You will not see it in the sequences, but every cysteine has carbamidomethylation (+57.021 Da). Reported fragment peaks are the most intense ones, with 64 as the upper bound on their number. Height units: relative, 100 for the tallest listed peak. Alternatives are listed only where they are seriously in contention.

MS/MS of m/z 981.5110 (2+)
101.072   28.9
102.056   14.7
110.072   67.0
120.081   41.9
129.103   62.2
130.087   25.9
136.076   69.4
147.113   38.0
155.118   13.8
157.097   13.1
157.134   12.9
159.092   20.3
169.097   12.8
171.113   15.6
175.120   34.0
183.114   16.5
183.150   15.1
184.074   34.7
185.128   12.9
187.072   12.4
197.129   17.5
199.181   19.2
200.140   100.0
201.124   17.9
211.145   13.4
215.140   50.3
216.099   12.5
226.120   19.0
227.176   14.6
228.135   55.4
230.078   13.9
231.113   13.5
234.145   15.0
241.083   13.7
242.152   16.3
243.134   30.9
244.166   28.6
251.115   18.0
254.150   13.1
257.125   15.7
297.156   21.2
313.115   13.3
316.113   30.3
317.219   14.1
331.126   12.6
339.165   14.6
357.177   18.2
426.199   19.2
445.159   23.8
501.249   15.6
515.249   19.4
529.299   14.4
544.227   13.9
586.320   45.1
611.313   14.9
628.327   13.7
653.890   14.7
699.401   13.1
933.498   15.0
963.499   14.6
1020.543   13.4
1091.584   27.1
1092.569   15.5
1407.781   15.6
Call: NISSPTSALASYALGPDGLK - 90%
Share of listed intensity explained: 37%
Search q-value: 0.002
Source protein: histidinol-phosphate transaminase (NCU06360, Q7S9U6)
Organism: Neurospora crassa
Assigned peaks:
101.072   28.9 "none"
102.056   14.7 "none"
110.072   67.0 "none"
120.081   41.9 "none"
129.103   62.2 "y1-H2O"
130.087   25.9 "y1-NH3"
136.076   69.4 "immonium Y"
147.113   38.0 "y1"
155.118   13.8 "none"
157.097   13.1 "none"
157.134   12.9 "none"
159.092   20.3 "none"
169.097   12.8 "none"
171.113   15.6 "none"
175.120   34.0 "none"
183.114   16.5 "none"
183.150   15.1 "none"
184.074   34.7 "none"
185.128   12.9 "none"
187.072   12.4 "none"
197.129   17.5 "none"
199.181   19.2 "none"
200.140   100.0 "a2"
201.124   17.9 "none"
211.145   13.4 "none"
215.140   50.3 "none"
216.099   12.5 "none"
226.120   19.0 "none"
227.176   14.6 "none"
228.135   55.4 "b2"
230.078   13.9 "none"
231.113   13.5 "none"
234.145   15.0 "none"
241.083   13.7 "none"
242.152   16.3 "internal ALG"
243.134   30.9 "none"
244.166   28.6 "none"
251.115   18.0 "none"
254.150   13.1 "none"
257.125   15.7 "none"
297.156   21.2 "b3-H2O"
313.115   13.3 "none"
316.113   30.3 "none"
317.219   14.1 "y3"
331.126   12.6 "none"
339.165   14.6 "none"
357.177   18.2 "internal PTSA"
426.199   19.2 "none"
445.159   23.8 "none"
501.249   15.6 "none"
515.249   19.4 "none"
529.299   14.4 "y5"
544.227   13.9 "none"
586.320   45.1 "y6"
611.313   14.9 "none"
628.327   13.7 "none"
653.890   14.7 "none"
699.401   13.1 "y7"
933.498   15.0 "y9"
963.499   14.6 "none"
1020.543   13.4 "y10"
1091.584   27.1 "y11"
1092.569   15.5 "none"
1407.781   15.6 "none"

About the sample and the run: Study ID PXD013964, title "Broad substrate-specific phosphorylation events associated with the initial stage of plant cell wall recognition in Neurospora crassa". Organism of origin: Neurospora crassa. Recorded for this sample: strain: FGSC 2489; genotype: wild type; medium: Vogel's salts, pre-grown on 2% sucrose; treatment: D-xylose; dose: 2 mM; time: 2 minute. Enzyme: trypsin. Mass spectrometer used: Q Exactive.